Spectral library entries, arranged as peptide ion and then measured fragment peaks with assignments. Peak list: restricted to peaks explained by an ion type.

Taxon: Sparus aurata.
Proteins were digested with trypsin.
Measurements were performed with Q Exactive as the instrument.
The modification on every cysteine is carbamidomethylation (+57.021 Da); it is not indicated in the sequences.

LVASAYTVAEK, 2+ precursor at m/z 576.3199
84.0446   8 [immonium E-H2O]
84.0811   13 [immonium K-NH3]
86.0967   100 [immonium L/I]
102.0550   11 [immonium E]
129.1019   15 [y1-H2O]
130.0858   6 [y1-NH3]
131.0811   4 [int. AS-CO]
136.0752   18 [immonium Y]
143.1175   4 [int. VA-CO]
147.1122   14 [y1]
159.0758   6 [int. AS]
171.1121   6 [int. VA]
173.1277   4 [int. TV-CO]
183.1123   3 [int. TV-H2O]
185.1642   97 [a2]
201.1224   4 [int. TV]
213.1589   41 [b2]
258.1438   5 [y2-H2O]
276.1540   4 [y2]
284.1954   4 [b3]
330.1646   3 [y3-NH3]
347.1911   12 [y3]
446.2593   7 [y4]
547.3076   8 [y5]
710.3687   10 [y6]
781.4058   8 [y7]
868.4368   13 [y8]
939.4741   40 [y9]
Posterior probability: 99%

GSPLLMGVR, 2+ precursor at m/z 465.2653
70.0655   100 [immonium P]
72.0811   15 [immonium V]
86.0966   43 [immonium L/I]
104.0528   3 [immonium M]
112.0866   2 [immonium R-NH3]
117.0656   13 [a2]
129.1018   7 [int. GV-CO]
145.0600   10 [b2]
157.0964   3 [int. GV]
158.0915   3 [y1-NH3]
167.0809   1 [int. SP-H2O]
175.1181   17 [y1]
183.1483   56 [int. PL-CO]
185.0910   1 [int. SP]
199.1796   3 [int. LL-CO]
211.1430   37 [int. PL]
224.1018   9 [b3-H2O]
227.1741   2 [int. LL]
242.1122   6 [b3]
274.1861   2 [y2]
314.1805   3 [y3-NH3]
324.2266   7 [int. PLL]
327.2012   3 [a4]
331.2070   15 [y3]
355.1955   3 [b4]
393.2365   29 [y7^2]
445.2202   3 [y4-NH3]
462.2469   36 [y4]
558.3027   1 [y5-NH3]
575.3309   67 [y5]
688.4137   30 [y6]
785.4658   13 [y7]
Posterior probability: 99%

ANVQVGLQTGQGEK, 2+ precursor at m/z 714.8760
101.0708   20 [immonium Q]
102.0548   12 [immonium E]
129.1014   40 [y1-H2O]
130.0855   24 [y1-NH3]
147.1120   35 [y1]
169.0593   9 [b2-NH3]
186.0862   89 [b2]
257.1586   9 [a3]
258.1431   10 [y2-H2O]
285.1538   34 [b3]
333.1749   9 [y3]
396.1858   13 [b4-NH3]
413.2123   19 [b4]
461.2311   14 [y4]
518.2544   11 [y5]
563.7918   17 [y11-H2O^2]
619.3003   22 [y6]
747.3536   10 [y7]
860.4373   9 [y8]
917.4616   100 [y9]
1016.5303   49 [y10]
1127.5586   9 [y11-NH3]
Posterior probability: 99%

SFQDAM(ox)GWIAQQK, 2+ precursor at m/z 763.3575
120.0807   100 [immonium F]
129.1021   84 [y1-H2O]
130.0861   52 [y1-NH3]
147.1125   79 [y1]
159.0913   30 [immonium W]
207.1123   89 [a2]
235.1070   38 [b2]
258.1437   31 [y2-NH3]
275.1702   38 [y2]
386.2026   21 [y3-NH3]
474.2656   60 [y4]
587.3480   24 [y5]
830.4491   34 [y7]
977.4793   25 [y8]
1163.5488   40 [y10]
Posterior probability: 99%

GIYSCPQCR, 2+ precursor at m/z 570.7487
84.0446   14 [immonium Q-NH3]
86.0967   41 [immonium L/I]
101.0710   9 [immonium Q]
133.0426   19 [immonium C(cam)]
136.0752   100 [immonium Y]
143.1174   50 [a2]
171.1122   16 [b2]
175.1183   16 [y1]
223.1069   11 [int. YS-CO]
226.1177   7 [int. PQ]
251.1015   7 [int. YS]
334.1742   5 [b3]
335.1491   4 [y2]
360.6478   7 [y5^2]
543.2313   8 [y4-NH3]
560.2589   62 [y4]
720.2884   20 [y5]
807.3200   39 [y6]
970.3829   24 [y7]
Posterior probability: 99%

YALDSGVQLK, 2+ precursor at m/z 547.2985
84.0446   26 [immonium Q-NH3]
84.0810   15 [immonium K-NH3]
86.0966   100 [immonium L/I]
101.0709   8 [immonium Q]
129.1017   17 [y1-H2O]
130.0857   10 [y1-NH3]
136.0751   70 [immonium Y]
147.1120   21 [y1]
157.0965   3 [int. GV]
201.1223   5 [int. LD-CO]
207.1118   41 [a2]
214.1537   3 [int. QL-CO]
229.1171   10 [int. LD]
235.1065   28 [b2]
242.1486   3 [int. QL]
260.1956   4 [y2]
370.2427   3 [y3-H2O]
371.2264   4 [y3-NH3]
388.2533   5 [y3]
544.3421   3 [y5]
631.3740   13 [y6]
746.3998   12 [y7]
859.4832   13 [y8]
930.5201   5 [y9]
Posterior probability: 99%